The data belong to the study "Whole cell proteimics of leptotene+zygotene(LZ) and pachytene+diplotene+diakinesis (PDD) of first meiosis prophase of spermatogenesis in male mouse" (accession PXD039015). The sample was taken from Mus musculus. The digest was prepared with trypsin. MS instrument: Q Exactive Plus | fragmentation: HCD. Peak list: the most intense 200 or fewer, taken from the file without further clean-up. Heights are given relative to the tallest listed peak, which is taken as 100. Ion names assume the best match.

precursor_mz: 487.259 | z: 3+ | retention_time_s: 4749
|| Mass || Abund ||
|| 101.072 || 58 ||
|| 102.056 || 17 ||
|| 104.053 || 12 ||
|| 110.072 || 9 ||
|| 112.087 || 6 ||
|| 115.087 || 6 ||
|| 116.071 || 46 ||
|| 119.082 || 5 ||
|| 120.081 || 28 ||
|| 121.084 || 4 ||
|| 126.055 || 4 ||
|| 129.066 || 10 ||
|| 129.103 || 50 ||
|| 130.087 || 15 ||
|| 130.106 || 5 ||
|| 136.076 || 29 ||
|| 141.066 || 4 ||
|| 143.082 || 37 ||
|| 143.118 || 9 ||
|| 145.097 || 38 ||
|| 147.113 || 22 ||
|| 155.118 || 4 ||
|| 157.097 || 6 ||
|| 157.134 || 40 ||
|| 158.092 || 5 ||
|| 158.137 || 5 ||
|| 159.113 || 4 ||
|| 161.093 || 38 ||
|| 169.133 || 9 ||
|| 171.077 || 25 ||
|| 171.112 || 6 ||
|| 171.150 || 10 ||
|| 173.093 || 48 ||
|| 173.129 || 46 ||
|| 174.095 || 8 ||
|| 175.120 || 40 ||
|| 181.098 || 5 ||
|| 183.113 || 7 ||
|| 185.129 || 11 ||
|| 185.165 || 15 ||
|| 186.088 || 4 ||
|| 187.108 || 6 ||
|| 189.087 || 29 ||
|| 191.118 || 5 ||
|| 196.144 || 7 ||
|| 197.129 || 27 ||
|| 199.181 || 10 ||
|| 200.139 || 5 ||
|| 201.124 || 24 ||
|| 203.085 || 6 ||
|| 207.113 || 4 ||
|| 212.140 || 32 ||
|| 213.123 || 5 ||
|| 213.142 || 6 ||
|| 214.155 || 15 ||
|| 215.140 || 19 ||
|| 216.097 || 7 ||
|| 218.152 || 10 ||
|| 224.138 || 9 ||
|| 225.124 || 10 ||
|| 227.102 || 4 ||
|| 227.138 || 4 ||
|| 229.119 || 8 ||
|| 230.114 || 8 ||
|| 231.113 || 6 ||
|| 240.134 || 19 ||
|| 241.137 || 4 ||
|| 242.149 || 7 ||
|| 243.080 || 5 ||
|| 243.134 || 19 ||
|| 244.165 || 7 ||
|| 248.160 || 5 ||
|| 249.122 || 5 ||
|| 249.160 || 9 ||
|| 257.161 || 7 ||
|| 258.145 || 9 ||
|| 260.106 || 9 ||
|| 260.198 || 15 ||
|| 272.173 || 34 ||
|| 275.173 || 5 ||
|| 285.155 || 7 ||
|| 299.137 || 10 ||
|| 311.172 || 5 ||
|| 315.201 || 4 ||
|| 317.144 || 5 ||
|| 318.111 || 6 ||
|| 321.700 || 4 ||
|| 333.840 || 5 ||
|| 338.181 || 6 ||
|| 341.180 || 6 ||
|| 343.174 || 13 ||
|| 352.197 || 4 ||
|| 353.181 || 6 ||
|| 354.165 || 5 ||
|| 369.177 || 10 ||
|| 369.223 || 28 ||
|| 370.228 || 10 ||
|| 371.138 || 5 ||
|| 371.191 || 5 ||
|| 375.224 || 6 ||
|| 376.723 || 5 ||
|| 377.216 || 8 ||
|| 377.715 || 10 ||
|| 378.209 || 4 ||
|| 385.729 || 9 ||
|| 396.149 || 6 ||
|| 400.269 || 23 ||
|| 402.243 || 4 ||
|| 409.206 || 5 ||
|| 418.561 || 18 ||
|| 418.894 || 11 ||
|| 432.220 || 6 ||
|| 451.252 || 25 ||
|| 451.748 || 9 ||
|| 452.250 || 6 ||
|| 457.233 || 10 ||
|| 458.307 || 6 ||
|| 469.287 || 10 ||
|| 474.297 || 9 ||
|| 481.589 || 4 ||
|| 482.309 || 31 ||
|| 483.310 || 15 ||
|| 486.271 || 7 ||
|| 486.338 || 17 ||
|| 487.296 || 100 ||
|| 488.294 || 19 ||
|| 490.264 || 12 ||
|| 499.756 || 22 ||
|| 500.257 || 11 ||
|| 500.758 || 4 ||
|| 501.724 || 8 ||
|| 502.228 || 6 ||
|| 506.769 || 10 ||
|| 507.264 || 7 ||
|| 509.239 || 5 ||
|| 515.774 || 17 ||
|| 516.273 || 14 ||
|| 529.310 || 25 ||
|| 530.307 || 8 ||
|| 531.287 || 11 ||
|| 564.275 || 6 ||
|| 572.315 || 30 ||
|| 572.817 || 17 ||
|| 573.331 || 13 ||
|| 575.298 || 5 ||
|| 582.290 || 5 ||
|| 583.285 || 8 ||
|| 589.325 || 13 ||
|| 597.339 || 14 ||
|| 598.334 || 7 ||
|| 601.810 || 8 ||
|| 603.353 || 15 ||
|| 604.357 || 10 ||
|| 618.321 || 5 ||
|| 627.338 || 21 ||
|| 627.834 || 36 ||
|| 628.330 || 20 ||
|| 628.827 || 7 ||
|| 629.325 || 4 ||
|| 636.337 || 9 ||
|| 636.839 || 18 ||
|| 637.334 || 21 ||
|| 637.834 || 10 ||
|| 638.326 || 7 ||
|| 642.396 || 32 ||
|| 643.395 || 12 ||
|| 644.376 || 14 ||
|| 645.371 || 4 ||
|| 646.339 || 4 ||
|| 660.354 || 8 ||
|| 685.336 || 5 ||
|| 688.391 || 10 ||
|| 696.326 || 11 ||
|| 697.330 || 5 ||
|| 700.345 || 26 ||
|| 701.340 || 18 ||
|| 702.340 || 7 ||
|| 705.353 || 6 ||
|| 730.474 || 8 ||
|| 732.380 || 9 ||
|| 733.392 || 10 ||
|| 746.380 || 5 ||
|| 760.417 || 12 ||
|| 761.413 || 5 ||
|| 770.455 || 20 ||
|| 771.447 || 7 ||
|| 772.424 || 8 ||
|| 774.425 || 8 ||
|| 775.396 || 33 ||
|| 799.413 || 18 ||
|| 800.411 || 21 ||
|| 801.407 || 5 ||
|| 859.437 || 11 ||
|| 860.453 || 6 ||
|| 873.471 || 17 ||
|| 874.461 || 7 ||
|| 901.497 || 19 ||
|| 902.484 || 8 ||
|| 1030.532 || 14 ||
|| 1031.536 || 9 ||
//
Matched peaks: y1 +R 175.120, y2 +P 272.173, y3 +K 400.269, y4 +E 529.310, y5 +L 642.396, y5++ 321.700, y6 +Q 770.455, y6++ 385.729, y7 +M 901.497, y7++ 451.252, y8 +E 1030.532, y8++ 515.774, y9++ +L 572.315, y10++ +Q 636.337, b2 +ST 189.087, b3 +Q 317.144, y1-NH3 158.092, y6-H2O++ 376.723, y6-NH3++ 377.216, y8-H2O++ 506.769, y8-NH3++ 507.264, y10-H2O++ 627.338, y10-NH3++ 627.834, b2-H2O 171.077, b3-H2O 299.137, a2 161.093, precursor-NH3+++ 481.589, internal-QLE-H2O 353.181, internal-QLE 371.191, Q immonium 101.072, E immonium 102.056, M immonium 104.053, R-NH3 immonium 112.087, y8++ iso1 516.273, y9++ iso1 572.817, y10-NH3++ iso1 628.330, y10-NH3++ iso2 628.827, y10-NH3++ iso3 629.325, y5 iso1 643.395, y8 iso1 1031.536
Best hit: STQLEMQLEKPR [near certain, 99%]
Modifications: none; Chemical formula: C61H106N18O21S; Calculated mass: 1458.7501 Da; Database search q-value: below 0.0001; Protein: CDK-activating kinase assembly factor MAT1 (Mnat1, P51949); Position in protein: 205-216; Species: Mus musculus; Observed mass: 1458.755 Da